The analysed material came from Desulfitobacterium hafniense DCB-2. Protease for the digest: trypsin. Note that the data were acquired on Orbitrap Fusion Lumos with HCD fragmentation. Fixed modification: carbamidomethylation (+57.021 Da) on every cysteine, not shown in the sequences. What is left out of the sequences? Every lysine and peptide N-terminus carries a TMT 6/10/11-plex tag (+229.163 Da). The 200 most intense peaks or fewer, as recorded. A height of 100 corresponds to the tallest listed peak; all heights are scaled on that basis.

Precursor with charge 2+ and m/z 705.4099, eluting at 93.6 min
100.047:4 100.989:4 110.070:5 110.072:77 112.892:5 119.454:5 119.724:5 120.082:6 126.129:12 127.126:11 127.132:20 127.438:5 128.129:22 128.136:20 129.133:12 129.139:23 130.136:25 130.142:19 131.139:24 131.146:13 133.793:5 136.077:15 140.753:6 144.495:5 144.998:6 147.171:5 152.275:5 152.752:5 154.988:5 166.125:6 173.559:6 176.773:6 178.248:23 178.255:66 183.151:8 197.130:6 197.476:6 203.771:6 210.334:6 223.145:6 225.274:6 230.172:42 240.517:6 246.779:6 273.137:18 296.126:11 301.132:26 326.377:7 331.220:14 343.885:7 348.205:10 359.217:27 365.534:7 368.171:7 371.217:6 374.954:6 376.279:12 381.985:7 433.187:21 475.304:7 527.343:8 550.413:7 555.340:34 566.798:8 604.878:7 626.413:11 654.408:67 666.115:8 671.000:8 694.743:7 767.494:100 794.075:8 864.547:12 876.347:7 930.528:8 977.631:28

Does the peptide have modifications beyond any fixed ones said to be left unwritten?
None to report.

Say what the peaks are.
767.494  b5+
110.072  Imm-H
654.408  b4+
230.172  intact tag
555.340  b3+
977.631  b7+
359.217  b1+
301.132  internal HY
130.136  reporter
131.139  reporter
129.139  reporter
128.129  reporter
433.187  y3+
127.132  reporter
128.136  reporter
130.142  reporter
273.137  internal HY-CO
136.077  Imm-Y
331.220  a1+
131.146  reporter
126.129  reporter
864.547  b6+
129.133  reporter
296.126  y2+
127.126  reporter
626.413  a4+
348.205  internal PIH
527.343  a3+
197.130  internal PV

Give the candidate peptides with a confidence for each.
EPVVLPIHYN [99%]

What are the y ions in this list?
y2 and y3.